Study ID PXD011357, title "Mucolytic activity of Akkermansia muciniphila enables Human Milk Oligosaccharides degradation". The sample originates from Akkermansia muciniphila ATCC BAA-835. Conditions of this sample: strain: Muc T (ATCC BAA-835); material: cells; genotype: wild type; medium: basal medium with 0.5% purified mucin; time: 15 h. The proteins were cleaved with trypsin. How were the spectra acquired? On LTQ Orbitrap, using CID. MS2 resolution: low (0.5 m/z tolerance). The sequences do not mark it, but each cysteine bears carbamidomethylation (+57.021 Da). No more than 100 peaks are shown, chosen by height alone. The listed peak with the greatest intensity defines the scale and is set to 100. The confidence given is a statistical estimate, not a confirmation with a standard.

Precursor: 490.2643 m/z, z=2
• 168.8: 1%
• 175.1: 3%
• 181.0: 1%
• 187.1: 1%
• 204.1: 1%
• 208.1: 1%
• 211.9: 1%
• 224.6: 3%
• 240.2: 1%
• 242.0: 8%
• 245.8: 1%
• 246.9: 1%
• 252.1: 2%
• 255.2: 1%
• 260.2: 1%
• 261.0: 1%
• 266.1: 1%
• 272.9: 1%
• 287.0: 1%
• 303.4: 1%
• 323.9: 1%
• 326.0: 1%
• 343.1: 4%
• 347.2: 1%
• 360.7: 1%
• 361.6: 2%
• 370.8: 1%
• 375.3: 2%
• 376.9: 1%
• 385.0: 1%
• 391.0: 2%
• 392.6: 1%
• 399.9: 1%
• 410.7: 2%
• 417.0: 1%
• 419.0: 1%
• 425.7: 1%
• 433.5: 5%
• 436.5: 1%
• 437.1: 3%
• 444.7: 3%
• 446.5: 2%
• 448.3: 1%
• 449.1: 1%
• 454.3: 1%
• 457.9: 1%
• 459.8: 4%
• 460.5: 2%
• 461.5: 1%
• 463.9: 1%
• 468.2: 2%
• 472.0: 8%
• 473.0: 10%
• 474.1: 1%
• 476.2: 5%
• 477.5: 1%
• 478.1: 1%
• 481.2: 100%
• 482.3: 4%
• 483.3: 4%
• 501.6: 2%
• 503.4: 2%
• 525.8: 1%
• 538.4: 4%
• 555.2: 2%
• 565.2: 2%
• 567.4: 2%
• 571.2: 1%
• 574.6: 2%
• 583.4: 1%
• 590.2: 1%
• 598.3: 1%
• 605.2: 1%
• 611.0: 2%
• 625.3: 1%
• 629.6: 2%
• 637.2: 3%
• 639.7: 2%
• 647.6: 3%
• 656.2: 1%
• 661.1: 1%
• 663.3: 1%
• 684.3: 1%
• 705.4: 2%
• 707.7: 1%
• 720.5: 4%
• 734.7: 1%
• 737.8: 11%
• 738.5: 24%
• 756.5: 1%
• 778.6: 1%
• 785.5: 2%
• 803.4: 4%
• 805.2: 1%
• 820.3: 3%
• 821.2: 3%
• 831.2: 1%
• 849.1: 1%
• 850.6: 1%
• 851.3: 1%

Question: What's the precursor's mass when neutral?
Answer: 978.514 Da = 2 × (m/z − 1.00728).

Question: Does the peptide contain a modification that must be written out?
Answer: No, there is none to report.

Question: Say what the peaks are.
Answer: 175.1 y1, 538.4 y4, 637.2 y5, 738.5 y6, 242.0 b2, 343.1 b3, 481.2 parent-H2O²⁺

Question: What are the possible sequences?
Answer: {"IQTVEYAR": 0.99}

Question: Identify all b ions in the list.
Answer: b2 and b3.

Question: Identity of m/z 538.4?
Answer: The m/z 538.4 peak is y4, meaning the last 4 residues (EYAR), charge 1+.

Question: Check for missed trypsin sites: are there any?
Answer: It has none.

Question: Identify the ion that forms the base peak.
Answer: m/z 481.2 = parent-H2O²⁺; the whole peptide after loss of water.